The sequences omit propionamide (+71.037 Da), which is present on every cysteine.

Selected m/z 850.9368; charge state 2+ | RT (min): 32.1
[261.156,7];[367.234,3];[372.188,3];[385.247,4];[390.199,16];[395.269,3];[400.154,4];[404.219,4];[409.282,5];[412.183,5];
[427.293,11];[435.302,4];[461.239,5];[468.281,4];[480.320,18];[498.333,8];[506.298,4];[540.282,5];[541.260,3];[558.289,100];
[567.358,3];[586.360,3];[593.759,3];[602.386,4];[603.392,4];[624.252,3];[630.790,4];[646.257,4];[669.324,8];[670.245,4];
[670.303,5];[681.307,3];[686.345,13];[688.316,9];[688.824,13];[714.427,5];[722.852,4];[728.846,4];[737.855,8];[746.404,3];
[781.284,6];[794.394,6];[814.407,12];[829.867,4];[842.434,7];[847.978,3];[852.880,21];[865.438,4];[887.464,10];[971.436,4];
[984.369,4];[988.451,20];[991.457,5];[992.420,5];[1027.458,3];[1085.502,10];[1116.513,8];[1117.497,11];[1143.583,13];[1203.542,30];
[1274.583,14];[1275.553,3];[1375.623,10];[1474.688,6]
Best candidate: LLVTASQCQQPAENK
Assignment confidence: 0.99
Alternatives: none
Modifications: only the fixed ones
Molecular formula: C71H121N21O25S
Precursor error: +1.6 ppm
Explained intensity: 72%
Bond coverage: 13 of 14
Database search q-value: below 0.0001
Protein's organism: Homo sapiens
Precursor neutral mass: 1699.859 Da
Order taken from the database: N14-K15
Annotated peaks:
y5	558.289
y10	1203.542
y8	988.451
b5-H2O	480.320
y3	390.199
y11	1274.583
y6	686.345
y12++ iso1	688.824
b10	1143.583
y7	814.407
b4	427.293
y12	1375.623
b8	887.464
y12++	688.316
y9	1116.513
y13++	737.855
b5	498.333
y6-NH3	669.324
y2	261.156
parent-NH3++	842.434
y13	1474.688
y14++	794.394
y4	461.239
b4-H2O	409.282
y5-H2O	540.282
internal PAEN	412.183
y13-H2O++	728.846
internal LVTA	385.247
y8-NH3	971.436
y10-NH3++	593.759
y3-H2O	372.188
b6-H2O	567.358
y5-NH3	541.260

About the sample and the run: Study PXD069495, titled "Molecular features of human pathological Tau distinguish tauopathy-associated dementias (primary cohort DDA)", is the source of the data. Sample from Homo sapiens. Experimental condition: material: cerebral cortex; clinical group: Alzheimer disease; extract: sarkosyl-insoluble fraction. Protein digestion was performed with trypsin. The mass spectrometer was timsTOF Pro.